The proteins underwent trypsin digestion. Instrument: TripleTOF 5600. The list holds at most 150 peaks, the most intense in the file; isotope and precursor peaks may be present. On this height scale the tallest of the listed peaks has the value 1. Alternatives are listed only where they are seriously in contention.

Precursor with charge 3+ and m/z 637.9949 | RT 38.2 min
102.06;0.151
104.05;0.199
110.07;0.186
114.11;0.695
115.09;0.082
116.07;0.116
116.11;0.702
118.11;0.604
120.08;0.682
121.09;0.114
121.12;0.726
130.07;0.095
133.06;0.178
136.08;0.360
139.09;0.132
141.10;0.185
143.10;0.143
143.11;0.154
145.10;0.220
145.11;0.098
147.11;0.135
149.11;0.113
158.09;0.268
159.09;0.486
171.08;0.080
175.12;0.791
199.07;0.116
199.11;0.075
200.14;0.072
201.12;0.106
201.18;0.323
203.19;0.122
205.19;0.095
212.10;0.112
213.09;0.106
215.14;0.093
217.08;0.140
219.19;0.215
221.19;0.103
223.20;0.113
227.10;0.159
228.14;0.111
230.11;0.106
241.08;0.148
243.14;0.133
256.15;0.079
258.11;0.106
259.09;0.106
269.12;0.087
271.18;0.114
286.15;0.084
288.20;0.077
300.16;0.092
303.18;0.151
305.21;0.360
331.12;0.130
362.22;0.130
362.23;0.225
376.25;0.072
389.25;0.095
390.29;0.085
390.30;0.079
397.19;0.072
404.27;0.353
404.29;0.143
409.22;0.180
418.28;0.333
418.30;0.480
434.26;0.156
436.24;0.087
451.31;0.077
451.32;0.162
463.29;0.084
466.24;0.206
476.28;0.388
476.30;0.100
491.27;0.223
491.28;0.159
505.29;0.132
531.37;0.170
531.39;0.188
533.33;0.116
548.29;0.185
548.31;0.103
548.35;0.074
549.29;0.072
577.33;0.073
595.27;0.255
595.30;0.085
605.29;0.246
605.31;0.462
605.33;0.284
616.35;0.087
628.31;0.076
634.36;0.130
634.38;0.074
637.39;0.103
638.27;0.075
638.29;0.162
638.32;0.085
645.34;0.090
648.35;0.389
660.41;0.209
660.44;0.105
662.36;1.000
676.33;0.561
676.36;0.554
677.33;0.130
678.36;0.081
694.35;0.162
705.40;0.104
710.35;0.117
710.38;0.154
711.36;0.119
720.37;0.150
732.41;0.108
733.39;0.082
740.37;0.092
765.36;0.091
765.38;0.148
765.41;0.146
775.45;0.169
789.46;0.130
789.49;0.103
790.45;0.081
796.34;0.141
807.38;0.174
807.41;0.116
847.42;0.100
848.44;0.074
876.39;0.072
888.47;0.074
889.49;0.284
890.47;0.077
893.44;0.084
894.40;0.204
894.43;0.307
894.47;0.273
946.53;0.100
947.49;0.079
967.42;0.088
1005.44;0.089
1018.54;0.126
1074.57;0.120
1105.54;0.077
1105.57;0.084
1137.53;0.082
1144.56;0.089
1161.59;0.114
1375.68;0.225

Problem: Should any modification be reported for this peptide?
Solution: Yes. Reportable: an iTRAQ 8-plex tag on the N-terminus.

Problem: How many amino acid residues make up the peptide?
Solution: The peptide is 13 residues long.

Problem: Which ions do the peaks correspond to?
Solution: {"175.12": "y1", "303.18": "y2", "466.24": "y3", "595.27": "y4", "694.35": "y5", "765.38": "y6", "894.43": "y7", "418.30": "b1", "531.39": "b2", "660.41": "b3", "789.46": "b4", "158.09": "y1-NH3", "286.15": "y2-NH3", "676.33": "y5-H2O", "677.33": "y5-NH3", "1105.54": "y9-H2O", "390.30": "a1", "102.06": "imm(E)", "136.08": "imm(Y)", "305.21": "cleaved tag", "114.11": "tag reporter", "116.11": "tag reporter", "118.11": "tag reporter", "121.12": "tag reporter"}

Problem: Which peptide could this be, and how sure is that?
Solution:
1. (itraq8)-ILEETQEAVEYQR, 90%

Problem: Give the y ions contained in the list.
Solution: y1, y2, y3, y4, y5, y6 and y7.